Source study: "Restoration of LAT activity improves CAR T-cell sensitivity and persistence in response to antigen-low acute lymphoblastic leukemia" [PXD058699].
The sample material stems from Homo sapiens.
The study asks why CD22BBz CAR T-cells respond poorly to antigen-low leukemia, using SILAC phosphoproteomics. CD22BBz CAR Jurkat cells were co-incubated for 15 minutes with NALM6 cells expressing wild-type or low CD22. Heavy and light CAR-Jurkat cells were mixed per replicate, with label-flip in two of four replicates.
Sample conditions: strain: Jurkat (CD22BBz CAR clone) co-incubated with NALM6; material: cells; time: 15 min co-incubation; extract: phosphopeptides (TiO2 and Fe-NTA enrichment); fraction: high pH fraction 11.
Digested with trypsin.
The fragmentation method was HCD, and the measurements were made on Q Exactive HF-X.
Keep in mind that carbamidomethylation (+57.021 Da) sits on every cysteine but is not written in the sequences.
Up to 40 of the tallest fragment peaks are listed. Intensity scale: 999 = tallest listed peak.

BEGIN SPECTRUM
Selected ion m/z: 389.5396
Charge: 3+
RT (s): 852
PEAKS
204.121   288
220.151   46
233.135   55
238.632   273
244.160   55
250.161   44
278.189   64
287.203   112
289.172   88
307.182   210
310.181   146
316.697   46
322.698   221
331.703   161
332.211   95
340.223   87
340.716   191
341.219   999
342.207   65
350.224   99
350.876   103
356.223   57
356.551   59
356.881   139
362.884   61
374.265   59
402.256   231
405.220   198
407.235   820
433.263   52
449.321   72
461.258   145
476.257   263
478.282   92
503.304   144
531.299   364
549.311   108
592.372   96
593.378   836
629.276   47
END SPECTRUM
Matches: {"GSR(+6.02)PGK(+4.03)S(+79.97)PER(+6.02)": "99%"}
Mods: a heavy SILAC label on R3, a SILAC label on K6, phosphorylation on S7 and a heavy SILAC label on R10
Elemental formula: C31[13C]12H72[2H]4N17O18P
Matched intensity: 50%
Bond coverage: 5 of 9
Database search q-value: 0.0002
Protein match: Nuclear receptor corepressor 1 (NCOR1, O75376)
Annotated peaks: 310.181 is y2, 407.235 is y3, 204.121 is y3 2+, 307.182 is b3, 461.258 is b5, 593.378 is b6, 476.257 is y4-H3PO4, 238.632 is y4-H3PO4 2+, 289.172 is b3-H2O, 331.703 is b7-H3PO4 2+, 433.263 is a5, 356.881 is p-H3PO4 3+, 250.161 is int SR(+6.02), 287.203 is int PGK(+4.03), 449.321 is int R(+6.02)PGK(+4.03)